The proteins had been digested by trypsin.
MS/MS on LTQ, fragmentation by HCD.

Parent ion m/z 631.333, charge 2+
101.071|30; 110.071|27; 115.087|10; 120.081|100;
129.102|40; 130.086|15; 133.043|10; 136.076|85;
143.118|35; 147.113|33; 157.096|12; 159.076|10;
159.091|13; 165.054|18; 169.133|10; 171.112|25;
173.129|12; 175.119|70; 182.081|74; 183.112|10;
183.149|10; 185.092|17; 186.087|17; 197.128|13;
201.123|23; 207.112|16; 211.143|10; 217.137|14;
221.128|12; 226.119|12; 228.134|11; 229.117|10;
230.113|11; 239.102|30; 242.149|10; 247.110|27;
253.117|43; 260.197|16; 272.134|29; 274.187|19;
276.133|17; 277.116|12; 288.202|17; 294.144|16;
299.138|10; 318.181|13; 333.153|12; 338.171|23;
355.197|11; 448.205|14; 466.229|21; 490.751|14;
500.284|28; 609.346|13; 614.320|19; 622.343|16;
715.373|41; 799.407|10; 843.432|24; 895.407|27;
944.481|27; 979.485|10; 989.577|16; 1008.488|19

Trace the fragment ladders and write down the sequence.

Precursor: m/z 631.333; charge: 2+; neutral mass: 1260.651 Da.

y series (read from the C-terminus; start 19.018, water plus a proton):
y1 175.119: +156.101 = R
y2 274.187: +99.068 = V
y4 500.284: +226.097 = possibly E + P
y5 614.320: +114.036 = N
y6 715.373: +101.053 = T
y7 843.432: +128.059 = Q
y8 944.481: +101.049 = T
MH+ exceeds the last y ion by 317.18, corresponding to a gap, not read here

b series read N-terminus first; origin at a proton (1.007):
b2 171.112: +170.105 = possibly A + V, or G + L/I
b3 318.181: +147.069 = F

Partial sequence: [170.105 Da]FTQTN[226.097 Da]VR.

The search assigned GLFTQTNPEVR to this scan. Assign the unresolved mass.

170.105: GL, 170.106 by calculation
226.097: PE, 226.095 by calculation
The whole peptide comes to 1260.646 Da, against 1260.651 measured.

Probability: 99%
Assignments: 101.071 is Imm-Q; 120.081 is Imm-F; 143.118 is a2; 171.112 is b2; 175.119 is y1; 274.187 is y2; 318.181 is b3; 500.284 is y4; 614.320 is y5; 715.373 is y6; 843.432 is y7; 944.481 is y8